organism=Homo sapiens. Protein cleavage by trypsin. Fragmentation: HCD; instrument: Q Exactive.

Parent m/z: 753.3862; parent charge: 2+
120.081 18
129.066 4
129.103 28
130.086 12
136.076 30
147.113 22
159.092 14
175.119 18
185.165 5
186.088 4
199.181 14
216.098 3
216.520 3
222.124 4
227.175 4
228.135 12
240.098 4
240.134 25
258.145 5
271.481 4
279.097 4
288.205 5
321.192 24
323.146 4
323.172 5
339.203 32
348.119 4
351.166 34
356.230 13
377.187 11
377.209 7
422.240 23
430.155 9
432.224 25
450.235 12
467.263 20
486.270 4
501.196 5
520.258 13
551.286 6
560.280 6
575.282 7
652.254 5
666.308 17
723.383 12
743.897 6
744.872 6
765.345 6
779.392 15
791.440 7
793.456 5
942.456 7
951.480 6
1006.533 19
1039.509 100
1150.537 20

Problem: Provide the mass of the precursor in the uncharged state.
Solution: 1504.758 Da; that is (m/z − 1.00728) times 2.

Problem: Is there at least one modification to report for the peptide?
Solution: Yes - cyclisation to pyroglutamate on the N-terminus.

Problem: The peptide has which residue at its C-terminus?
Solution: Lysine, i.e. K.

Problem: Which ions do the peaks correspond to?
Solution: y8+ at 1039.509, b3+ at 339.203, imm. Y at 136.076, y1-H2O+ at 129.103, b2+ at 240.134, b3-H2O+ at 321.192, y3+ at 422.240, y1+ at 147.113, y9-NH3+ at 1150.537, b4+ at 467.263, imm. F at 120.081, y5+ at 666.308, y6+ at 779.392, y8++ at 520.258, int KVQ at 356.230, int VQ at 228.135, y1-NH3+ at 130.086, b4-NH3+ at 450.235, y9-H2O++ at 575.282, y7+ at 942.456, parent-NH3++ at 744.872, y4+ at 551.286, int PYLDEF at 765.345, y2-NH3+ at 258.145, b2-H2O+ at 222.124

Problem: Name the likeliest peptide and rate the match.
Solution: {"(pyro)-QKVQPYLDEFQK": "99%"}